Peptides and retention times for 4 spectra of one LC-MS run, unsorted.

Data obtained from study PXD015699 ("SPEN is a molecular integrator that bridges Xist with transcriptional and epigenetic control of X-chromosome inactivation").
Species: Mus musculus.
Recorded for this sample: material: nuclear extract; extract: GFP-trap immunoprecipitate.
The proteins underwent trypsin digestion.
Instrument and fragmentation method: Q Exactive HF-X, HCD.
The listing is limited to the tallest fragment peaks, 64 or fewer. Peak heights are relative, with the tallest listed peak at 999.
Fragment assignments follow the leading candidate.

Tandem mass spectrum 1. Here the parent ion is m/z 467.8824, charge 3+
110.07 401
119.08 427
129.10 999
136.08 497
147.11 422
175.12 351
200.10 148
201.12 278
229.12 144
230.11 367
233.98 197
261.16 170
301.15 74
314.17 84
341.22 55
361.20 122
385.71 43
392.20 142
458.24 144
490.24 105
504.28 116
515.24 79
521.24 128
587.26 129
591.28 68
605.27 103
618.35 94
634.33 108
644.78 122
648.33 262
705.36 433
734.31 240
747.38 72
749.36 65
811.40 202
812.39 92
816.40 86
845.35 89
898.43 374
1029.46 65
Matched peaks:
y1 +K	147.11
y5	648.33
y6 +Y	811.40
y7 +S	898.43
y8 +M	1029.46
y8²⁺	515.24
y10²⁺ +GS	587.26
y11²⁺ +D	644.78
b2 +LD	229.12
y1-H2O	129.10
a2	201.12
imm Y	136.08
Possible sequences:
#1 LDGSMSYSEREK [near certain, 99%]
Retention time: 27.2 min

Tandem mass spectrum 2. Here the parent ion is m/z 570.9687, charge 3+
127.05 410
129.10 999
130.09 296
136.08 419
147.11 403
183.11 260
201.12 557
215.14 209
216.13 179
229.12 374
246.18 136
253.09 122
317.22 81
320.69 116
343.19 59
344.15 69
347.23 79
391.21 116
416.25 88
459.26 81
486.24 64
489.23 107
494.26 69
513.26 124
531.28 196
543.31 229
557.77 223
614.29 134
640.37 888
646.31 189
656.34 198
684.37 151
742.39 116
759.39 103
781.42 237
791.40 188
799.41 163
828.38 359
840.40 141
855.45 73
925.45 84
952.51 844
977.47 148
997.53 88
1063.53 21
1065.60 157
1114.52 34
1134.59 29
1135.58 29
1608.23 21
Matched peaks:
y1 +K	147.11
y3 +GL	317.22
y5 +PE	543.31
y6 +P	640.37
y6²⁺	320.69
y8 +SQ	855.45
y9 +P	952.51
y10 +L	1065.60
y15²⁺	799.41
b2 +LD	229.12
b3 +D	344.15
b6 +SSK	646.31
b7 +L	759.39
y1-H2O	129.10
y1-NH3	130.09
a2	201.12
int(SK)	216.13
int(SSKL)	416.25
int(PPEGL)	494.26
Possible sequences:
#1 LDDSSKLPSQPPEGLK [near certain, 99%]
Retention time: 44.7 min

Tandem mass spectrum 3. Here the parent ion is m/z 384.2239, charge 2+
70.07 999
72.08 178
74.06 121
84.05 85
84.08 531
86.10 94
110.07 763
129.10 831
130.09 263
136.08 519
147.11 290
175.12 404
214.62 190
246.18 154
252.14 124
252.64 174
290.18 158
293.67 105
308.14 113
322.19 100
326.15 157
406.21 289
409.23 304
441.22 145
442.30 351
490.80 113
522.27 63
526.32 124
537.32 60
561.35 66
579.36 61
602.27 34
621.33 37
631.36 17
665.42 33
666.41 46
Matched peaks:
y1 +K	147.11
y2 +V	246.18
y4 +PV	442.30
y5 +H	579.36
y5²⁺	290.18
b3 +TSH	326.15
b5 +PV	522.27
b6 +V	621.33
y1-H2O	129.10
y1-NH3	130.09
b3-H2O	308.14
a1	74.06
imm P	70.07
imm V	72.08
imm K-NH3	84.08
imm H	110.07
Possible sequences:
#1 TSHPVVK [very likely, 95%]
Retention time: 16.7 min

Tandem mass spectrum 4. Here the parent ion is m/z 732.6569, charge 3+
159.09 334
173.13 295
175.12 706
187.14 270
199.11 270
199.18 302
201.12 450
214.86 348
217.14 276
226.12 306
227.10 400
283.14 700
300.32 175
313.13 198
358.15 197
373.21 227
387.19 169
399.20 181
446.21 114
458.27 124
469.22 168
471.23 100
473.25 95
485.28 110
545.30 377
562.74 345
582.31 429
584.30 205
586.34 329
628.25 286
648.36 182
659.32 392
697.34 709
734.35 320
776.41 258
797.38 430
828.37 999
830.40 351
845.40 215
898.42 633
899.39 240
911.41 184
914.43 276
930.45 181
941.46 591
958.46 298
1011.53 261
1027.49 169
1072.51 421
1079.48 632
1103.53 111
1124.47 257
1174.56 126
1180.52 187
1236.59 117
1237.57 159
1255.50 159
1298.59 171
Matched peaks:
y1 +R	175.12
y3 +MY	469.22
y4 +L	582.31
y5 +D	697.34
y6 +M	828.37
y7 +L	941.46
y7²⁺	471.23
y8 +M	1072.51
y10 +PE	1298.59
b9	1124.47
b9²⁺	562.74
b10 +M	1255.50
b10²⁺	628.25
y4-NH3²⁺	283.14
Possible sequences:
#1 MKEHQEDPEMLMDLMYR [near certain, 99%]
Retention time: 65.7 min